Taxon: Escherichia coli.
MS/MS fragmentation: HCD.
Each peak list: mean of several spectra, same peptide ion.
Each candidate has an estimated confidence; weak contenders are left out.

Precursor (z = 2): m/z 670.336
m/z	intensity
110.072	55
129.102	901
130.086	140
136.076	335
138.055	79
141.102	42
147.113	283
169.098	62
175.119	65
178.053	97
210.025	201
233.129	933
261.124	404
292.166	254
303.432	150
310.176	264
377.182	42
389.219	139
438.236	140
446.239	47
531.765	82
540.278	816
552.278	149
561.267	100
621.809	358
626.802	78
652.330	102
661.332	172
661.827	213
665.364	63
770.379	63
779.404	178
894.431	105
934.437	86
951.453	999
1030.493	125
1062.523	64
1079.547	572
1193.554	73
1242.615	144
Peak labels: 147.11 y_1 +K | 310.18 y_2 +Y | 438.24 y_4 +GA | 552.28 y_5 +N | 665.36 y_6 +I | 779.40 y_7 +N | 894.43 y_8 +D | 951.45 y_9 +G | 1079.55 y_10 +K | 540.28 y_10^2 | 1242.62 y_11 +Y | 621.81 y_11^2 | 261.12 b_2 +PY | 389.22 b_3 +K | 446.24 b_4 +G | 561.27 b_5 +D | 1030.49 b_10 | 1193.55 b_11 +Y | 129.10 y_1-H2O | 130.09 y_1-NH3 | 292.17 y_2-H2O | 1062.52 y_10-NH3 | 531.77 y_10-NH3^2 | 770.38 b_7-H2O | 233.13 a_2 | 661.33 precursor-H2O^2 | 661.83 precursor-NH3^2 | 136.08 immonium Y
Peptide: PYKGDNINGAYK
How sure: 99%
Formula: C60H90N16O19 | Theoretical neutral mass: 1338.6568 Da | Residues whose order the peaks leave open: G9-A10